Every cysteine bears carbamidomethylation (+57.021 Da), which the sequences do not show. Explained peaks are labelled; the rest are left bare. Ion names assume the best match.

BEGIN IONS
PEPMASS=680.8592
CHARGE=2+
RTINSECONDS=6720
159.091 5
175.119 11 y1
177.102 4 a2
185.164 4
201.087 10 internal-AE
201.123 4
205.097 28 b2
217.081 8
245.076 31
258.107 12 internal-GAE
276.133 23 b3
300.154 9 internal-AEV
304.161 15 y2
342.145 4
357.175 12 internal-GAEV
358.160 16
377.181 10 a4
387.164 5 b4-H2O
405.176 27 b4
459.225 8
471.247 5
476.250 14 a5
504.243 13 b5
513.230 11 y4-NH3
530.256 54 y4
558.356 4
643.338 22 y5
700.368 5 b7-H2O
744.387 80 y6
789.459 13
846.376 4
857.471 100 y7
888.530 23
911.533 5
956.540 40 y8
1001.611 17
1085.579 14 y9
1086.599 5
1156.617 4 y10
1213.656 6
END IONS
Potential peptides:
#1 FGAEVITIPEER, 0.99
Calculated mass: 1359.7034 Da | Matched intensity: 76% | Backbone bonds with an ion: 9 of 11 | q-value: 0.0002 | Peptide ends: one end was not made by the enzyme

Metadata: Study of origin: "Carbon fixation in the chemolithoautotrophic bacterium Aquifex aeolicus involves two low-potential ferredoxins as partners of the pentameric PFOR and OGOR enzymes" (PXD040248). The sample analysed here came from Aquifex aeolicus. Conditions of this sample: strain: VF5; material: cells; medium: SME mineral medium with thiosulfate under H2/CO2; time: late exponential phase; extract: total protein extract (5% SDS), S-Trap digestion. Protease: trypsin. Instrument used: Q Exactive. Fragmentation used: HCD.